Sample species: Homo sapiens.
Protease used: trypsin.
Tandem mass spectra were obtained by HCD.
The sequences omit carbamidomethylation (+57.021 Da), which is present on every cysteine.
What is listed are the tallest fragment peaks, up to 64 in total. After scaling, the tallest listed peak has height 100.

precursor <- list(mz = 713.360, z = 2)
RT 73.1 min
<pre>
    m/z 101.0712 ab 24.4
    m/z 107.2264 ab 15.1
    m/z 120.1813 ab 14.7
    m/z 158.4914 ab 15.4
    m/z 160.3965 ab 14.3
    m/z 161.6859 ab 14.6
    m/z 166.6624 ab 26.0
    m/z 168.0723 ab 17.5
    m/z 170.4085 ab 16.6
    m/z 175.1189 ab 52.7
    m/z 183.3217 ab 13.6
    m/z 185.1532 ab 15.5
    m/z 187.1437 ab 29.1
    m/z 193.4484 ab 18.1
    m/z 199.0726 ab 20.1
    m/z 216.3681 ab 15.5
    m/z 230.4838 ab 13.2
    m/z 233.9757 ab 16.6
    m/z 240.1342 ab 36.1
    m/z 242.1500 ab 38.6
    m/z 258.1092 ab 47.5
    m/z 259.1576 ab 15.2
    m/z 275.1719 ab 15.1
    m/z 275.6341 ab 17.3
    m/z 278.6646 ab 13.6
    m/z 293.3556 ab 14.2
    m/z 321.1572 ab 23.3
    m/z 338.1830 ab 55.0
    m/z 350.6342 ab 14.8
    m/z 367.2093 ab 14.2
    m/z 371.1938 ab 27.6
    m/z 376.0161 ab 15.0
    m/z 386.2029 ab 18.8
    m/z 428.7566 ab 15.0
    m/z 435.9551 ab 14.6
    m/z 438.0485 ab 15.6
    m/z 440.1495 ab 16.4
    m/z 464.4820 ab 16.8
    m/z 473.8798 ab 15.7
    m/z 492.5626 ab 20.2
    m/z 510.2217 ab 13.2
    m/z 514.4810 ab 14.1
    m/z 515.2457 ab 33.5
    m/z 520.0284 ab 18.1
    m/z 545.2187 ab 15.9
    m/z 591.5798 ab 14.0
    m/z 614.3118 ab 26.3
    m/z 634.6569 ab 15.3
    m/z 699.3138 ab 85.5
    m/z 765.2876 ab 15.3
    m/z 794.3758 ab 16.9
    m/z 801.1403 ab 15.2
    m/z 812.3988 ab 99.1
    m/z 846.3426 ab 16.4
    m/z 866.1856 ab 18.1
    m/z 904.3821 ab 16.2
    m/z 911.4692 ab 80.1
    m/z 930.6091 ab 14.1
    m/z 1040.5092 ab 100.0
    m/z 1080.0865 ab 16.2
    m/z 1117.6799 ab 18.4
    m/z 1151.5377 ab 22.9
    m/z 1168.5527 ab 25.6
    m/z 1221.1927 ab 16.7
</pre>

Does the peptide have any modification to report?
Yes, namely carbamylation on the N-terminus.

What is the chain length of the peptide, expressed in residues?
Length: 11 residues.

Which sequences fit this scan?
* [Carbamyl]-TLQEVLTMEYR [0.99]

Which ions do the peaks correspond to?
Imm-Q at 101.0712 | y1 at 175.1189 | b2-H2O at 240.1342 | internal LQ at 242.1500 | internal QE at 258.1092 | y2-NH3 at 321.1572 | y2 at 338.1830 | internal LQE at 371.1938 | b3 at 386.2029 | b4 at 515.2457 | b5 at 614.3118 | y5 at 699.3138 | y6 at 812.3988 | y7 at 911.4692 | y8 at 1040.5092 | y9-NH3 at 1151.5377

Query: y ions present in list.
y1, y2, y5, y6, y7 and y8.

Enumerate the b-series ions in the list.
b3, b4 and b5.

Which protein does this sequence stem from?
3-hydroxyisobutyryl-CoA hydrolase, mitochondrial (HIBCH, Q6NVY1), residues 321 to 331.